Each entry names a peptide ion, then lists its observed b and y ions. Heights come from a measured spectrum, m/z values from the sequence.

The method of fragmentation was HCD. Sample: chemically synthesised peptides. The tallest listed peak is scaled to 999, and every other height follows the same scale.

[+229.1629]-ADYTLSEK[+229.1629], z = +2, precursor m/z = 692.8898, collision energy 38
mz:301.207 ab:310 <b1>
mz:376.276 ab:480 <y1>
mz:416.234 ab:999 <b2>
mz:505.318 ab:140 <y2>
mz:579.298 ab:160 <b3>
mz:592.350 ab:280 <y3>
mz:680.345 ab:230 <b4>
mz:705.434 ab:150 <y4>
mz:793.429 ab:130 <b5>
mz:806.482 ab:110 <y5>
mz:880.461 ab:80 <b6>
mz:969.545 ab:170 <y6>
mz:1009.504 ab:80 <b7>
mz:1084.572 ab:70 <y7>

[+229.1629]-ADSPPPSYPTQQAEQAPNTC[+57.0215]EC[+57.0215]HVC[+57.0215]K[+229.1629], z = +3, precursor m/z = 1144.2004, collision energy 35
mz:301.207 ab:50 <b1>
mz:376.276 ab:140 <y1>
mz:416.234 ab:420 <b2>
mz:503.266 ab:440 <b3>
mz:536.306 ab:400 <y2>
mz:600.319 ab:120 <b4>
mz:635.375 ab:210 <y3>
mz:661.796 ab:90 <y8++>
mz:697.372 ab:70 <b5>
mz:767.344 ab:340 <y10++>
mz:772.434 ab:200 <y4>
mz:802.863 ab:100 <y11++>
mz:881.457 ab:260 <b7>
mz:932.464 ab:190 <y5>
mz:1044.520 ab:999 <b8>
mz:1061.507 ab:90 <y6>
mz:1221.538 ab:100 <y7>
mz:1242.620 ab:110 <b10>
mz:1322.585 ab:120 <y8>
mz:1370.679 ab:90 <b11>
mz:1436.628 ab:80 <y9>
mz:1533.681 ab:609 <y10>
mz:1604.718 ab:150 <y11>
mz:1861.819 ab:60 <y13>

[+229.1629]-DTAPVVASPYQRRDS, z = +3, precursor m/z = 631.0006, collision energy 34
mz:345.197 ab:333 <b1>
mz:517.282 ab:833 <b3>
mz:687.860 ab:166 <y12++>
mz:713.403 ab:999 <b5>
mz:773.902 ab:500 <y14++>
mz:812.472 ab:166 <b6>

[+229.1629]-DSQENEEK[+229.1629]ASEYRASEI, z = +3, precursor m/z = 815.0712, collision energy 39
mz:132.102 ab:64 <y1>
mz:261.145 ab:32 <y2>
mz:345.197 ab:999 <b1>
mz:348.177 ab:21 <y3>
mz:419.214 ab:21 <y4>
mz:432.229 ab:330 <b2>
mz:560.288 ab:457 <b3>
mz:575.315 ab:85 <y5>
mz:689.330 ab:468 <b4>
mz:691.878 ab:159 <y10++>
mz:709.862 ab:330 <b8++>
mz:738.378 ab:659 <y6>
mz:745.380 ab:213 <b9++>
mz:756.399 ab:170 <y11++>
mz:788.896 ab:191 <b10++>
mz:803.373 ab:287 <b5>
mz:820.920 ab:64 <y12++>
mz:853.418 ab:425 <b11++>
mz:867.421 ab:74 <y7>
mz:877.942 ab:128 <y13++>
mz:932.416 ab:234 <b6>
mz:934.949 ab:117 <b12++>
mz:942.463 ab:53 <y14++>
mz:954.453 ab:191 <y8>
mz:1025.490 ab:213 <y9>
mz:1050.008 ab:244 <y16++>
mz:1061.458 ab:234 <b7>
mz:1382.748 ab:42 <y10>

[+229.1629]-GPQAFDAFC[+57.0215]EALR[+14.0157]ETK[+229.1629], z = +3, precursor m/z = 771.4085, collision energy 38
mz:287.192 ab:370 <b1>
mz:376.276 ab:260 <y1>
mz:477.323 ab:320 <y2>
mz:480.806 ab:380 <y6++>
mz:512.303 ab:240 <b3>
mz:545.327 ab:110 <y7++>
mz:583.340 ab:340 <b4>
mz:606.366 ab:420 <y3>
mz:730.409 ab:120 <b5>
mz:734.395 ab:999 <y10++>
mz:791.908 ab:130 <y11++>
mz:845.435 ab:659 <b6>
mz:865.443 ab:240 <y12++>
mz:900.961 ab:170 <y13++>
mz:916.473 ab:360 <b7>
mz:1013.517 ab:370 <y15++>
mz:1063.541 ab:270 <b8>
mz:1249.677 ab:70 <y8>
mz:1352.614 ab:80 <b10>
mz:1396.746 ab:70 <y9>
mz:1423.651 ab:120 <b11>
mz:1467.783 ab:80 <y10>
mz:1536.735 ab:70 <b12>

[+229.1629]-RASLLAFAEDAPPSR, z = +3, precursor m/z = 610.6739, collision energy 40
mz:175.119 ab:330 <y1>
mz:193.639 ab:20 <b1++>
mz:228.632 ab:90 <y4++>
mz:262.151 ab:30 <y2>
mz:272.674 ab:110 <b3++>
mz:329.216 ab:140 <b4++>
mz:359.204 ab:180 <y3>
mz:385.758 ab:350 <b5++>
mz:421.276 ab:500 <b6++>
mz:456.257 ab:500 <y4>
mz:494.811 ab:270 <b7++>
mz:527.294 ab:999 <y5>
mz:530.329 ab:180 <b8++>
mz:544.340 ab:50 <b3>
mz:594.851 ab:100 <b9++>
mz:642.321 ab:210 <y6>
mz:652.364 ab:340 <b10++>
mz:657.424 ab:180 <b4>
mz:687.883 ab:50 <b11++>
mz:770.509 ab:210 <b5>
mz:771.363 ab:170 <y7>
mz:841.546 ab:370 <b6>
mz:842.400 ab:220 <y8>
mz:988.614 ab:90 <b7>
mz:989.469 ab:110 <y9>
mz:1059.651 ab:30 <b8>
mz:1173.590 ab:20 <y11>
mz:1188.694 ab:20 <b9>
mz:1303.721 ab:60 <b10>

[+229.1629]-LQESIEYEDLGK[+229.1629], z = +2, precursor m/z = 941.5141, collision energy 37
mz:343.254 ab:679 <b1>
mz:376.276 ab:360 <y1>
mz:433.297 ab:619 <y2>
mz:471.313 ab:549 <b2>
mz:546.381 ab:999 <y3>
mz:600.355 ab:569 <b3>
mz:661.408 ab:350 <y4>
mz:687.387 ab:699 <b4>
mz:790.451 ab:220 <y5>
mz:800.472 ab:350 <b5>
mz:929.514 ab:569 <b6>
mz:953.514 ab:340 <y6>
mz:1082.557 ab:260 <y7>
mz:1092.578 ab:180 <b7>
mz:1195.641 ab:110 <y8>
mz:1221.620 ab:150 <b8>
mz:1282.673 ab:190 <y9>
mz:1336.647 ab:470 <b9>
mz:1411.715 ab:110 <y10>
mz:1449.731 ab:80 <b10>
mz:1506.753 ab:40 <b11>
mz:1539.774 ab:100 <y11>

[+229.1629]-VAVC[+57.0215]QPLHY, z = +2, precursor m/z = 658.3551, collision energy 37
mz:319.140 ab:529 <y2>
mz:329.239 ab:140 <b1>
mz:400.276 ab:280 <b2>
mz:432.224 ab:10 <y3>
mz:499.344 ab:569 <b3>
mz:529.277 ab:90 <y4>
mz:567.818 ab:30 <b8++>
mz:659.375 ab:440 <b4>
mz:787.433 ab:999 <b5>
mz:884.486 ab:100 <b6>
mz:987.472 ab:20 <y8>
mz:997.570 ab:300 <b7>

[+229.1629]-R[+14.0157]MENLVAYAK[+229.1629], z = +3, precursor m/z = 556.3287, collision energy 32
mz:305.692 ab:100 <y3++>
mz:330.689 ab:80 <b3++>
mz:341.210 ab:20 <y4++>
mz:376.276 ab:410 <y1>
mz:387.710 ab:280 <b4++>
mz:444.252 ab:679 <b5++>
mz:447.313 ab:879 <y2>
mz:493.786 ab:859 <b6++>
mz:529.305 ab:589 <b7++>
mz:610.376 ab:669 <y3>
mz:610.837 ab:110 <b8++>
mz:646.355 ab:40 <b9++>
mz:660.370 ab:20 <b3>
mz:681.413 ab:999 <y4>
mz:774.413 ab:70 <b4>
mz:780.482 ab:130 <y5>
mz:887.497 ab:190 <b5>
mz:893.566 ab:20 <y6>
mz:986.565 ab:70 <b6>
mz:1007.609 ab:10 <y7>
mz:1057.603 ab:80 <b7>

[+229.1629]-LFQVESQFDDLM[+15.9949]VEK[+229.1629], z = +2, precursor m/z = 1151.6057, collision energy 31
mz:343.254 ab:799 <b1>
mz:376.276 ab:999 <y1>
mz:490.323 ab:599 <b2>
mz:505.318 ab:500 <y2>
mz:604.387 ab:400 <y3>
mz:618.381 ab:799 <b3>
mz:717.450 ab:699 <b4>
mz:751.422 ab:100 <y4>
mz:846.492 ab:899 <b5>
mz:864.506 ab:300 <y5>
mz:933.524 ab:300 <b6>
mz:979.533 ab:300 <y6>
mz:1061.583 ab:400 <b7>
mz:1094.560 ab:100 <y7>
mz:1208.651 ab:200 <b8>
mz:1241.629 ab:200 <y8>
mz:1323.678 ab:500 <b9>
mz:1438.705 ab:599 <b10>
mz:1456.719 ab:200 <y10>
mz:1551.789 ab:200 <b11>
mz:1585.762 ab:200 <y11>

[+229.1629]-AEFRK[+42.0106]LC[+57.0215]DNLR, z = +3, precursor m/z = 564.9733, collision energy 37
mz:175.119 ab:539 <y1>
mz:288.203 ab:80 <y2>
mz:301.207 ab:110 <b1>
mz:339.155 ab:20 <y5++>
mz:367.213 ab:180 <b4++>
mz:402.246 ab:789 <y3>
mz:430.250 ab:460 <b2>
mz:452.266 ab:120 <b5++>
mz:508.808 ab:200 <b6++>
mz:517.273 ab:150 <y4>
mz:558.801 ab:20 <y8++>
mz:577.318 ab:110 <b3>
mz:588.823 ab:130 <b7++>
mz:632.335 ab:519 <y9++>
mz:646.337 ab:999 <b8++>
mz:677.304 ab:440 <y5>
mz:696.856 ab:70 <y10++>
mz:703.358 ab:709 <b9++>
mz:733.419 ab:330 <b4>
mz:759.900 ab:200 <b10++>
mz:790.388 ab:310 <y6>
mz:960.493 ab:160 <y7>
mz:1405.710 ab:20 <b9>

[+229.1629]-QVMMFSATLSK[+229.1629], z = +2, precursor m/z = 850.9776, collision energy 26
mz:358.229 ab:999 <b1>
mz:376.276 ab:539 <y1>
mz:457.297 ab:899 <b2>
mz:463.308 ab:629 <y2>
mz:576.392 ab:270 <y3>
mz:588.338 ab:729 <b3>
mz:677.440 ab:410 <y4>
mz:719.378 ab:669 <b4>
mz:748.477 ab:360 <y5>
mz:835.509 ab:759 <y6>
mz:866.447 ab:490 <b5>
mz:953.479 ab:290 <b6>
mz:982.577 ab:669 <y7>
mz:1024.516 ab:280 <b7>
mz:1113.618 ab:579 <y8>
mz:1125.563 ab:260 <b8>
mz:1238.647 ab:260 <b9>
mz:1244.658 ab:849 <y9>
mz:1325.679 ab:220 <b10>
mz:1343.726 ab:809 <y10>

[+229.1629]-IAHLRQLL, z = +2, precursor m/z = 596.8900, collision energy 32
mz:132.102 ab:56 <y1>
mz:245.186 ab:56 <y2>
mz:332.721 ab:34 <b4++>
mz:343.254 ab:685 <b1>
mz:373.245 ab:56 <y3>
mz:410.771 ab:943 <b5++>
mz:414.291 ab:382 <b2>
mz:474.801 ab:517 <b6++>
mz:529.346 ab:146 <y4>
mz:531.343 ab:999 <b7++>
mz:551.350 ab:359 <b3>
mz:642.430 ab:202 <y5>
mz:664.434 ab:157 <b4>
mz:779.489 ab:314 <y6>
mz:820.535 ab:67 <b5>
mz:850.526 ab:831 <y7>

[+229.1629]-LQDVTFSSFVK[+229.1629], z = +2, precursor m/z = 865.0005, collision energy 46
mz:343.254 ab:360 <b1>
mz:376.276 ab:300 <y1>
mz:471.313 ab:220 <b2>
mz:475.344 ab:120 <y2>
mz:586.340 ab:999 <b3>
mz:622.413 ab:50 <y3>
mz:685.408 ab:150 <b4>
mz:709.445 ab:40 <y4>
mz:786.456 ab:140 <b5>
mz:796.477 ab:40 <y5>
mz:933.524 ab:40 <b6>
mz:943.545 ab:20 <y6>
mz:1020.556 ab:30 <b7>
mz:1044.593 ab:10 <y7>
mz:1107.588 ab:10 <b8>